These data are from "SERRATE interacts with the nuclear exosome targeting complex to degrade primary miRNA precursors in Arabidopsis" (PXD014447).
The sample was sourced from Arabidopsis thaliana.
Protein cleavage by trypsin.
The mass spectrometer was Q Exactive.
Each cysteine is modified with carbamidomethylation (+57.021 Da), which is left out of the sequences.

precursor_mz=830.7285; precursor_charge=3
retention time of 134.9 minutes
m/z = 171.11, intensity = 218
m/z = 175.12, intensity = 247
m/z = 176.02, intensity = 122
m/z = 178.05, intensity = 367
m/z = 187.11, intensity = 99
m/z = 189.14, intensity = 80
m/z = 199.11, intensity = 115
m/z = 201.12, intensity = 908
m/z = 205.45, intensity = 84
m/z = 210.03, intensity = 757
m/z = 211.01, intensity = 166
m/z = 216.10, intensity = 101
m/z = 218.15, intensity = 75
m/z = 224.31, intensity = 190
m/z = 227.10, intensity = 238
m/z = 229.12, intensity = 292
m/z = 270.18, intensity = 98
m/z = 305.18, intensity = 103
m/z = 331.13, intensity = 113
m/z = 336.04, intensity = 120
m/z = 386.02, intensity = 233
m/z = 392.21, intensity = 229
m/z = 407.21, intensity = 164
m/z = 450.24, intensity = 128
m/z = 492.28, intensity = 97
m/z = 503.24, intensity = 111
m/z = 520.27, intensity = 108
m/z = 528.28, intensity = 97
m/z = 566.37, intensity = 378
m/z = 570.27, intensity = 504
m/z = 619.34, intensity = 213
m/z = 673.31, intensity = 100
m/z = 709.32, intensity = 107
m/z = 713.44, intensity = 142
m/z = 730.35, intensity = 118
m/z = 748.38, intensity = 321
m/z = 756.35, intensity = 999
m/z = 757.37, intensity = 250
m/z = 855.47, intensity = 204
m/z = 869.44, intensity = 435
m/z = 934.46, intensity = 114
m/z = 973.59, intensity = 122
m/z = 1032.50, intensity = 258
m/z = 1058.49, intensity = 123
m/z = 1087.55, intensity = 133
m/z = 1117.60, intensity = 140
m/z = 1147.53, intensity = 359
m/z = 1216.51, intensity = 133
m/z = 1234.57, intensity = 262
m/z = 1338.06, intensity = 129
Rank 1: GLVDQKDVTNDASDYLWYMTR (prob. 99%)
Modifications: none; Chemical formula: C109H164N28O37S; Monoisotopic mass: 2489.1533 Da; Backbone bonds with an ion: 11 of 20; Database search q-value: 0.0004; Neutral mass: 2489.164 Da; Order not shown by the fragments: G1-L2, D4-V8, T9-A12, M19-T20
Matched peaks:
m/z 171.11: b2
m/z 175.12: y1
m/z 270.18: b3
m/z 331.13: TND internal
m/z 407.21: y3
m/z 570.27: y4
m/z 756.35: y5
m/z 855.47: b8
m/z 869.44: y6
m/z 1032.50: y7
m/z 1147.53: y8
m/z 1234.57: y9